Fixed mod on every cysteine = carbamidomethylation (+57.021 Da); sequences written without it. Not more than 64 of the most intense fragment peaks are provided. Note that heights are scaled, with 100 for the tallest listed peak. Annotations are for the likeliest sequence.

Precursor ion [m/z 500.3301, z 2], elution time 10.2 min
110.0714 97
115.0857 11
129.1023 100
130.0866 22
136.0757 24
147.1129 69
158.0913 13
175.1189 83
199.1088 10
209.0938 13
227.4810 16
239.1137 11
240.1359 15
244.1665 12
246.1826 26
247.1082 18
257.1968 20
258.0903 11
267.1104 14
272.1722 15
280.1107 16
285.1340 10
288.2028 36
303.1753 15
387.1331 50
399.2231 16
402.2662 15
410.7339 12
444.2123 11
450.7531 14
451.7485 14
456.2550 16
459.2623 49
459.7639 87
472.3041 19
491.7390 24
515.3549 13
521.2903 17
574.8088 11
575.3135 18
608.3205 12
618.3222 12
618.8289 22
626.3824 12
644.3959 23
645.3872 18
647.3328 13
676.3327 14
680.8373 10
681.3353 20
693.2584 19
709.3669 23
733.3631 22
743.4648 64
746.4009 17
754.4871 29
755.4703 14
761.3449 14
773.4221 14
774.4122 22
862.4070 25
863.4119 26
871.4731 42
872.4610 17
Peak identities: [(147.1129, "y(1) +K"), (246.1826, "y(2) +V"), (402.2662, "y(4) +GV"), (515.3549, "y(5) +I"), (644.3959, "y(6) +E"), (743.4648, "y(7) +V"), (257.1968, "b(2) +KK"), (754.4871, "b(7)"), (129.1023, "y(1)-H2O"), (130.0866, "y(1)-NH3"), (626.3824, "y(6)-H2O")]
Best match: KKVEIGVVK (confidence 0.99)
Mods: none; Explained intensity: 25%; Cleavages seen: 6 of 8; Protein match: NAD(P)H oxidase (H2O2-forming) (DUOX2, E1BMS3); Position in protein: 1265-1273; Organism: Bos taurus; Observed mass: 998.646 Da

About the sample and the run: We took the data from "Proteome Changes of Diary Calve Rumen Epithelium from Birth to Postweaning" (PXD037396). Species: Bos taurus. Experimental condition: strain: Holstein; material: rumen epithelium. Proteins were cut into peptides with trypsin. Instrument used: Q Exactive HF. Fragmentation used: HCD.